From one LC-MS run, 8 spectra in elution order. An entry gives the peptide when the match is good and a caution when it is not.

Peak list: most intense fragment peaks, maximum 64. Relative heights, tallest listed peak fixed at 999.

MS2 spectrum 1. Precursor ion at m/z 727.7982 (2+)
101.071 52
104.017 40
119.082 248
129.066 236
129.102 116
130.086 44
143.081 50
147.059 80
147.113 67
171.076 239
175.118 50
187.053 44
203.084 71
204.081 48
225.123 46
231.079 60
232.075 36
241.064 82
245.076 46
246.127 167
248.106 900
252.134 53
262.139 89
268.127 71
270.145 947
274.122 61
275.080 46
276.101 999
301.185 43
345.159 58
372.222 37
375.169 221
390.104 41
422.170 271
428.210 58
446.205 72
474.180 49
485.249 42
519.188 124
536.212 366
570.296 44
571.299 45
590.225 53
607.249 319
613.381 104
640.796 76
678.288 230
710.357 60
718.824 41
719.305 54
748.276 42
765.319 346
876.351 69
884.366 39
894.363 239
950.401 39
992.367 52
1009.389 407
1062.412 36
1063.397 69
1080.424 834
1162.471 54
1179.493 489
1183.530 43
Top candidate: TC[+71.0371]VADESAANC[+57.0215]DK - fair, 75%
Marked peaks: 129.102 y1-H2O, 130.086 y1-NH3, 143.081 AA internal, 147.113 y1, 245.076 DE internal, 246.127 C[+71.0371]V-CO internal, 248.106 a2, 262.139 y2, 274.122 C[+71.0371]V internal, 275.080 NC[+57.0215] internal, 276.101 b2, 345.159 C[+71.0371]VA internal, 375.169 b3, 390.104 NC[+57.0215]D internal, 422.170 y3, 446.205 b4, 519.188 y4-NH3, 536.212 y4, 590.225 y5-NH3, 607.249 y5, 678.288 y6, 765.319 y7, 876.351 y8-H2O, 894.363 y8, 992.367 y9-NH3, 1009.389 y9, 1062.412 y10-H2O, 1063.397 y10-NH3, 1080.424 y10, 1162.471 y11-NH3, 1179.493 y11

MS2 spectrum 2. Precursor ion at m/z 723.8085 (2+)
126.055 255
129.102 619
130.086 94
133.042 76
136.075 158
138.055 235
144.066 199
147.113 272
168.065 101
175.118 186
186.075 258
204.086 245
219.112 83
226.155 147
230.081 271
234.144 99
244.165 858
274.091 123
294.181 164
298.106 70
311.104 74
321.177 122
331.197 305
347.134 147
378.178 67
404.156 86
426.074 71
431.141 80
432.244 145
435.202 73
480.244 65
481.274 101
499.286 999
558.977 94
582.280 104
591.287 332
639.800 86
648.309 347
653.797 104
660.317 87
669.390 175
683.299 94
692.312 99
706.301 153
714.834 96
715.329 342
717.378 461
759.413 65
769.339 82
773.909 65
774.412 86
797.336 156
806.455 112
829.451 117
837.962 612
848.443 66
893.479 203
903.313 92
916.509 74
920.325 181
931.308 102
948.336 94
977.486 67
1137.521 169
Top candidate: C[+47.9847]NC[+57.0215]QSHGIPASPK - good, 90%
PTMs: trioxidation on C1 and carbamidomethylation on C3; Share of listed intensity explained: 43%; Bond coverage: 10 of 12; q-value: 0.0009; Protein match: Integrin beta-1 (Itgb1, P09055); Location: 464-476
Marked peaks: 129.102 y1-H2O, 130.086 y1-NH3, 133.042 Imm-C(cam), 147.113 y1, 226.155 y2-H2O, 244.165 y2, 331.197 y3, 426.074 b3, 481.274 y5-H2O, 499.286 y5, 582.280 y11-H2O^2+, 591.287 y11^2+, 639.800 y12-NH3^2+, 648.309 y12^2+, 669.390 y7, 806.455 y8, 893.479 y9, 931.308 b8-NH3, 948.336 b8

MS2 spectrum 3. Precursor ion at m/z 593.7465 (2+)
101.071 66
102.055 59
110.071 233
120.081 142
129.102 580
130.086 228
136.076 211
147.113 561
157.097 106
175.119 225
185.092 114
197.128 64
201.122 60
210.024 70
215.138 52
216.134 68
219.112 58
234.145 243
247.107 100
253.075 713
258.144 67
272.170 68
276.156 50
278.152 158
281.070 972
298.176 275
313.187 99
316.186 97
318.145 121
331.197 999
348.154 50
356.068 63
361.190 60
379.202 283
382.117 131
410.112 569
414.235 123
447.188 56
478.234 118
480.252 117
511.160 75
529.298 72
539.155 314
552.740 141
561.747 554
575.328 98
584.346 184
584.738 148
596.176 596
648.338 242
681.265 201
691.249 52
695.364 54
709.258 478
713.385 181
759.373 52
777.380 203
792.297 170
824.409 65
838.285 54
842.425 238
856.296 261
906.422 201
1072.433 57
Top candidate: C[+39.9949]HEEGLM[+15.9949]PSK - fair, 75%
Marked peaks: 102.055 Imm-E, 110.071 Imm-H, 129.102 y1-H2O, 130.086 y1-NH3, 147.113 y1, 157.097 PS-CO internal, 185.092 PS internal, 216.134 y2-H2O, 234.145 y2, 253.075 a2, 281.070 b2, 313.187 y3-H2O, 318.145 GLM[+15.9949] internal, 331.197 y3, 382.117 a3, 410.112 b3, 414.235 y4-CH4SO, 447.188 EGLM[+15.9949] internal, 478.234 y4, 511.160 a4, 539.155 b4, 561.747 parent-CH4SO^2+, 584.738 parent-H2O^2+, 596.176 b5, 648.338 y6, 681.265 a6, 691.249 b6-H2O, 709.258 b6, 713.385 y7-CH4SO, 759.373 y7-H2O, 777.380 y7, 792.297 b7-CH4SO, 838.285 b7-H2O, 842.425 y8-CH4SO, 856.296 b7, 906.422 y8

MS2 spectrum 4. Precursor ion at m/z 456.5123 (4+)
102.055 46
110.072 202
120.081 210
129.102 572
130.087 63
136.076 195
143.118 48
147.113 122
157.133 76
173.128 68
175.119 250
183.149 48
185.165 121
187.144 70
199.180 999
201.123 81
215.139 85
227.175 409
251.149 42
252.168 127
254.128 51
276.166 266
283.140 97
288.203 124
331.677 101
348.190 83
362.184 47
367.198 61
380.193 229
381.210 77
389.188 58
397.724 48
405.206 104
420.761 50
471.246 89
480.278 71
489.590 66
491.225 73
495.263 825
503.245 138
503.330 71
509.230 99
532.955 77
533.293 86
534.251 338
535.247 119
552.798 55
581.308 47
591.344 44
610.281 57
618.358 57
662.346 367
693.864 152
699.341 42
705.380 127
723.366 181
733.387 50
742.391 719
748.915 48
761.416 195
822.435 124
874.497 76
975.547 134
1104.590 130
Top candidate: LLIPD[-18.0106]GKETLVKEETR - good, 85%
PTMs: dehydration on D5; Share of listed intensity explained: 61%; Bond coverage: 13 of 15; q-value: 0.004; Protein match: Advanced glycosylation end product-specific receptor (Ager, Q62151); Location: 162-177
Marked peaks: 102.055 Imm-E, 175.119 y1, 187.144 TL-CO internal, 199.180 a2, 215.139 TL internal, 227.175 b2, 276.166 y2, 283.140 D[-18.0106]GK internal, 331.677 y5^2+, 380.193 PD[-18.0106]GK internal, 381.210 y6^2+, 405.206 y3, 495.263 y13^3+, 532.955 y14^3+, 533.293 y14^3+ iso1, 534.251 y4, 552.798 y9^2+, 591.344 b6, 610.281 PD[-18.0106]GKET internal, 662.346 y5, 693.864 y12^2+, 733.387 y13-H2O^2+, 742.391 y13^2+, 761.416 y6, 874.497 y7, 975.547 y8, 1104.590 y9

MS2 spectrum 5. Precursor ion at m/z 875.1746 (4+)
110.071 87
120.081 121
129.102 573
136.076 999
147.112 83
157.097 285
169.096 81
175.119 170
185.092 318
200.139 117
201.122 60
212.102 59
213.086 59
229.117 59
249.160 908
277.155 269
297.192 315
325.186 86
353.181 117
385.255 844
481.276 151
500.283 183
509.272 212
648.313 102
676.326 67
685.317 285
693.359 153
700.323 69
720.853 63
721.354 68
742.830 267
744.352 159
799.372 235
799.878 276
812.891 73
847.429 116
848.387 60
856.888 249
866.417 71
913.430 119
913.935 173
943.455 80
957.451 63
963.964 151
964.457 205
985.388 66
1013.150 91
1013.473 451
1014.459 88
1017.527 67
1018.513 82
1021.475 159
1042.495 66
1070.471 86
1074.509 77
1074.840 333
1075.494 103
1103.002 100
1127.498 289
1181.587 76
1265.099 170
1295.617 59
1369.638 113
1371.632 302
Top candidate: YLPSPAKPDPNLYNTLDLN[+0.9840]GGKGGPGDEDDPLR isolated at M+1 - good, 90%
PTMs: deamidation on N19; Share of listed intensity explained: 66%; Bond coverage: 13 of 32; Protein match: Band 3 anion transport protein (Slc4a1, P04919); Location: 360-392
Marked peaks: 136.076 Imm-Y, 157.097 PS-CO internal, 169.096 PA internal, 175.119 y1, 185.092 PS internal, 200.139 AK internal, 201.122 LD-CO internal, 212.102 PN internal, 213.086 PD internal, 229.117 LD internal, 249.160 a2, 277.155 b2, 297.192 PAK internal, 325.186 PNL internal, 353.181 PSPA internal, 385.255 y3, 481.276 PSPAK internal, 500.283 y4, 509.272 PAKPD internal, 685.317 y14^2+, 742.830 y15^2+, 744.352 y6, 799.372 y16^2+, 799.878 y16^2+ iso1, 848.387 y17-NH3^2+, 856.888 y17^2+, 913.430 y18^2+, 913.935 y18^2+ iso1, 963.964 y19^2+, 964.457 y19^2+ iso1, 1070.471 y10, 1127.498 y11, 1369.638 y14

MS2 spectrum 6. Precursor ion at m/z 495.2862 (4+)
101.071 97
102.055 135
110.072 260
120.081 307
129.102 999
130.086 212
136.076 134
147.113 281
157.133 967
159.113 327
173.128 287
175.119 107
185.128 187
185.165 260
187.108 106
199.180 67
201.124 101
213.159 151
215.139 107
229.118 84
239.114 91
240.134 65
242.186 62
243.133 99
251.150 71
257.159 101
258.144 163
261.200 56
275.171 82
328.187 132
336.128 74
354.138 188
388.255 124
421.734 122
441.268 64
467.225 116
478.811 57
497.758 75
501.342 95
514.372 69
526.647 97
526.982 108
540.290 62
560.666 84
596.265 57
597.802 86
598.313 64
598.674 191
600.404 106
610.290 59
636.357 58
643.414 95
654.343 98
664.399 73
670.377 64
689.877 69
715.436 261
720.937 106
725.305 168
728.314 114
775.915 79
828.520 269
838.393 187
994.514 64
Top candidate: ALN[+0.9840]THIEELKLDVLLQK - good, 95%
PTMs: deamidation on N3; Share of listed intensity explained: 57%; Bond coverage: 12 of 16; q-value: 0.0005; Protein match: Regulator of microtubule dynamics protein 2 (Rmdn2, Q8BSE0); Location: 169-185
Marked peaks: 101.071 Imm-Q, 102.055 Imm-E, 110.072 Imm-H, 129.102 y1-H2O, 130.086 y1-NH3, 147.113 y1, 157.133 a2, 185.128 b2, 257.159 y2-H2O, 258.144 y2-NH3, 275.171 y2, 328.187 LDV internal, 336.128 N[+0.9840]TH-H2O internal, 354.138 N[+0.9840]TH internal, 388.255 y3, 441.268 LDVL internal, 467.225 LN[+0.9840]TH internal, 478.811 y8^2+, 501.342 y4, 526.647 y13^3+, 526.982 y13^3+ iso1, 598.674 y15^3+, 600.404 y5, 664.399 y11^2+, 715.436 y6, 720.937 y12^2+, 828.520 y7

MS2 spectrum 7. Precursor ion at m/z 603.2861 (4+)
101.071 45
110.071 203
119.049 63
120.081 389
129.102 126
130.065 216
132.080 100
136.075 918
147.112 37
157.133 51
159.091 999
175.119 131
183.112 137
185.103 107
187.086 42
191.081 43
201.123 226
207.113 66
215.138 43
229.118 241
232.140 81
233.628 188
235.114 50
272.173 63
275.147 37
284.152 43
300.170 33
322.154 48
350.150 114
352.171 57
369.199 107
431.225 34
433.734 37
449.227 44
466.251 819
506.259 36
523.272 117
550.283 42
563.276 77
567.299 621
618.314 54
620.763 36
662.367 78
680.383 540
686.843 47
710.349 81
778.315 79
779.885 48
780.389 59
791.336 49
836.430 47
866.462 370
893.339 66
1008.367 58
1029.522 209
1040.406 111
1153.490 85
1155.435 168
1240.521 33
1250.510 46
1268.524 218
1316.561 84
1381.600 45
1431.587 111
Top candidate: IDSFQYHN[+0.9840]DFIYWLTPHGR - tentative, 60%; else IDSFQ[+0.9840]YHNDFIYWLTPHGR - speculative, 30%
Protein match: Cytochrome P450 4B1 (Cyp4b1, Q64462); Location: 226-244
Marked peaks (first sequence): 101.071 Imm-Q, 110.071 Imm-H, 120.081 Imm-F, 136.075 Imm-Y, 159.091 Imm-W, 175.119 y1, 185.103 y3^2+, 201.123 a2, 215.138 LT internal, 229.118 b2, 232.140 y2, 233.628 y4^2+, 272.173 WL-CO internal, 275.147 y5-H2O^2+, 284.152 y5^2+, 300.170 WL internal, 322.154 YW-CO internal, 350.150 YW internal, 352.171 y3-NH3, 369.199 y3, 433.734 y7^2+, 449.227 y4-NH3, 466.251 y4, 506.259 y8-H2O^2+, 567.299 y5, 662.367 y6-H2O, 680.383 y6, 866.462 y7, 1029.522 y8, 1240.521 a10, 1250.510 b10-H2O, 1268.524 b10, 1381.600 b11

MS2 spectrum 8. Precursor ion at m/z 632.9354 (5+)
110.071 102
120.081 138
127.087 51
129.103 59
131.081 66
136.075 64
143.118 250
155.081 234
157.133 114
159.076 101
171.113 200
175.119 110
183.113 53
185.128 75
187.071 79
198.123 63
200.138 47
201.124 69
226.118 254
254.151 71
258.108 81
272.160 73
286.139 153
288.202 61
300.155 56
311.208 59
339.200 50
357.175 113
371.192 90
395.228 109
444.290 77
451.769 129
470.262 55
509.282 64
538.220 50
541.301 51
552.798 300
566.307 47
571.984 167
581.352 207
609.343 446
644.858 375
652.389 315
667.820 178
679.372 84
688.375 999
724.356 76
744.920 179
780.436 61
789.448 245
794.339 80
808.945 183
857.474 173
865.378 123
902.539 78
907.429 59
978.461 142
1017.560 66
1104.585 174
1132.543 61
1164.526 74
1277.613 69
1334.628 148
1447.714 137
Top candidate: VADALANAAGHLDDLPGALSALSDLHAHK[+27.9949]LR - good, 90%
PTMs: formylation on K29; Share of listed intensity explained: 87%; Bond coverage: 22 of 30; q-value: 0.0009
Marked peaks: 110.071 Imm-H, 127.087 PG-CO internal, 131.081 SA-CO internal, 143.118 a2, 155.081 PG internal, 157.133 AL-CO internal, 159.076 SA internal, 171.113 b2, 175.119 y1, 183.113 LS-H2O internal, 185.128 AL internal, 187.071 AD internal, 201.124 LS internal, 226.118 PGA internal, 254.151 ALS-H2O internal, 258.108 ADA internal, 272.160 ALS internal, 286.139 b3, 288.202 y2, 300.155 DAL internal, 339.200 LPGA internal, 357.175 b4, 371.192 ADAL internal, 395.228 y6^2+, 444.290 y3, 451.769 y7^2+, 470.262 b5, 509.282 y8^2+, 541.301 b6, 552.798 b12^2+, 571.984 y16^3+, 581.352 y4, 609.343 y10^2+, 644.858 y11^2+, 652.389 y5, 667.820 b14^2+, 679.372 y12-H2O^2+, 688.375 y12^2+, 724.356 b15^2+, 744.920 y13^2+, 780.436 y14^2+, 789.448 y6, 808.945 y15^2+, 857.474 y16^2+, 902.539 y7, 1017.560 y8, 1104.585 b12, 1334.628 b14, 1447.714 b15

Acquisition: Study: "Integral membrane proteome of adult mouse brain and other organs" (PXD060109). The origin of the sample is Mus musculus. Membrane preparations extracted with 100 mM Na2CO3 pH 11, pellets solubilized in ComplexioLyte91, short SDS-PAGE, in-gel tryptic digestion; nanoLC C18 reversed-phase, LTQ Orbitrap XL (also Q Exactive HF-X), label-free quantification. Conditions of this sample: genotype: wild type; material: lung; extract: integral membrane fraction (carbonate-extracted); time: adult. Protease used: trypsin.